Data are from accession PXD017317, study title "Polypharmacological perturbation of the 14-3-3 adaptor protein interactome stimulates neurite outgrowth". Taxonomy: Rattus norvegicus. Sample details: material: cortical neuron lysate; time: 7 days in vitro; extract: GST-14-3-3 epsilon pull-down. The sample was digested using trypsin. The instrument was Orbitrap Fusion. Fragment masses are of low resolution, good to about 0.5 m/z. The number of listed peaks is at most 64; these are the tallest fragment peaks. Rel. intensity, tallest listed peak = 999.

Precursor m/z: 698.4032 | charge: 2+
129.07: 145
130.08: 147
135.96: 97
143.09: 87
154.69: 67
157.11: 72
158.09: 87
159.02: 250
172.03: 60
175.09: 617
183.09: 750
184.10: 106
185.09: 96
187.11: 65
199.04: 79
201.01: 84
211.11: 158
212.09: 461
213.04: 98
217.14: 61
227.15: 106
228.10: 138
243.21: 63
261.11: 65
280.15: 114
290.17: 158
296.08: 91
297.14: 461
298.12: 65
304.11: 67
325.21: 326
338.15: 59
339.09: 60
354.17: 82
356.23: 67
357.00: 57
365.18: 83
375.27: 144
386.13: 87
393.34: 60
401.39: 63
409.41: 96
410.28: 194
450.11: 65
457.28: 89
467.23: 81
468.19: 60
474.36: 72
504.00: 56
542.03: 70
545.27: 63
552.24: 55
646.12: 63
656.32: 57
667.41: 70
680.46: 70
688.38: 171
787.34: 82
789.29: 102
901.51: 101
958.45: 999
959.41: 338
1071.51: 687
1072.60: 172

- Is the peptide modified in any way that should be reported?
  No, nothing to report.

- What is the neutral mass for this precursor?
  The expression (m/z − 1.00728) × 2 evaluates to 1394.792 Da.

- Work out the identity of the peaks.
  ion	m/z
y1-H2O	157.11
y1-NH3	158.09
y1	175.09
b3	212.09
a4	297.14
y2	304.11
b4	325.21
y3	375.27
a5	410.28
y4-NH3	457.28
a6	467.23
y4	474.36
a8	680.46
y6	688.38
y7	787.34
y8	901.51
y9	958.45
y9 13C	959.41
y10	1071.51
y10 13C	1072.60

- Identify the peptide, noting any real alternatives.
  GGPILGNVTIVAER
P(correct): 99%

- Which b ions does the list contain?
  b3 and b4.

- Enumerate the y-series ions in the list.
  y1, y2, y3, y4, y6, y7, y8, y9 and y10.